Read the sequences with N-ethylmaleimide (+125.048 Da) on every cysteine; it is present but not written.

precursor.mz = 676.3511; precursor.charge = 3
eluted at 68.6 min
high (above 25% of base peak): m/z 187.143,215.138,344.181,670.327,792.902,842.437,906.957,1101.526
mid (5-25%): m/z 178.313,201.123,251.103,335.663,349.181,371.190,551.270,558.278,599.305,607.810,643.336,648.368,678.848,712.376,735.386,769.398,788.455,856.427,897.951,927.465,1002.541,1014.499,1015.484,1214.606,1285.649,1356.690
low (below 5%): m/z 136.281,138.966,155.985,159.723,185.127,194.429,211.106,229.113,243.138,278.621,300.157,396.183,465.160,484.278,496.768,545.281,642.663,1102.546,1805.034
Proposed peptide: TLEVDIAALSSASVPSHSSR (confidence 99%)
PTMs: none
Formula: C85H143N25O32
Calculated monoisotopic mass: 2026.0331 Da
Error: -0.8 ppm
Intensity explained: 85%
Cleavages seen: 14 of 19
From protein: Pantoate--beta-alanine ligase (FGENESH: predicted gene_13.33, A0A0K3CNT1)
Position in protein: 83-102
Protein's organism: Rhodotorula toruloides
Observed mass: 2026.031 Da
Order taken from the database: T1-L2, P15-H17, S18-R20
Assignments:
ion	m/z
y_3	349.181
y_6	670.327
y_6^2+	335.663
y_7	769.398
y_8	856.427
y_9	927.465
y_10	1014.499
y_11	1101.526
y_11^2+	551.270
y_12	1214.606
y_12^2+	607.810
y_13	1285.649
y_13^2+	643.336
y_14	1356.690
y_14^2+	678.848
y_15^2+	735.386
y_16^2+	792.902
y_17^2+	842.437
y_18^2+	906.957
b_2	215.138
b_3	344.181
b_5	558.278
y_12-NH3^2+	599.305
y_18-H2O^2+	897.951
a_2	187.143
int IA	185.127
int LS	201.123
int DIA	300.157
int DIAA	371.190

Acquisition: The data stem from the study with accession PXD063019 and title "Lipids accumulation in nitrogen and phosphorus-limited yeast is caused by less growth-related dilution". Organisms in this study: Yarrowia lipolytica and Rhodotorula toruloides. Proteins were proteolysed with trypsin. The fragments were produced by HCD.